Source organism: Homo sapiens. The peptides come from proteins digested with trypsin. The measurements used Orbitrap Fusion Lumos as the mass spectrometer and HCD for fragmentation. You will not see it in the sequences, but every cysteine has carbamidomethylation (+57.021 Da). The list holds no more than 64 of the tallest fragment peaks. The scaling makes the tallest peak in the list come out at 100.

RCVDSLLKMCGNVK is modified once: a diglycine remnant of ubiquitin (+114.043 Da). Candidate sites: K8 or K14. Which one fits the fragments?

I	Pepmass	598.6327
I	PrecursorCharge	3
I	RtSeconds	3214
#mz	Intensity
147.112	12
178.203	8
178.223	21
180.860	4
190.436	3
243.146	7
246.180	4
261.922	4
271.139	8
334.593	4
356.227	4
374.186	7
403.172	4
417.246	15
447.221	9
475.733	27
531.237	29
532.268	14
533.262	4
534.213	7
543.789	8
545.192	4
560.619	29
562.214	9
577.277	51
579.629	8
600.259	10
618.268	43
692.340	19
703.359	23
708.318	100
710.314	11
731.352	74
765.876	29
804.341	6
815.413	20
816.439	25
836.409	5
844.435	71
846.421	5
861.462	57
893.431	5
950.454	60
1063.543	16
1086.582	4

Agreement with y4 at 417.246, y5 at 577.277 and y6 at 708.318 is found for K8 but not for K14. Modification site K8, peptide RCVDSLLK[GG]MCGNVK.

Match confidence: 0.99
Matched peaks:
mz,ion
147.112,y1
246.180,y2
417.246,y4
577.277,y5
708.318,y6
950.454,y7
475.733,y7++
1063.543,y8
532.268,y8++
531.237,b4
618.268,b5
731.352,b6
844.435,b7
1086.582,b8
543.789,b8++
600.259,b5-H2O
703.359,a6
816.439,a7
271.139,int. GNV
356.227,int. LK[GG]
374.186,int. K[GG]M